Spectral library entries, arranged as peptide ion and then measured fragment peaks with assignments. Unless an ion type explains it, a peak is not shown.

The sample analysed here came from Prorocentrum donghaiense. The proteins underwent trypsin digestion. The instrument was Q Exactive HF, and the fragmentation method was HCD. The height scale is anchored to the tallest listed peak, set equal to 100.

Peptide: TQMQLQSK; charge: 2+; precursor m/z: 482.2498
101.071=31 immonium Q
104.053=24 immonium M
129.102=36 y1-H2O
130.087=6 y1-NH3
147.112=9 y1
202.119=8 a2
212.103=14 b2-H2O
230.113=100 b2
234.144=42 y2
242.150=10 internal QL
260.105=52 internal QM
344.191=25 y3-H2O
345.176=14 y3-NH3
362.202=25 y3
373.189=14 internal MQL
475.286=39 y4
603.344=16 y5
734.389=76 y6
845.415=7 y7-NH3
P(correct): 99%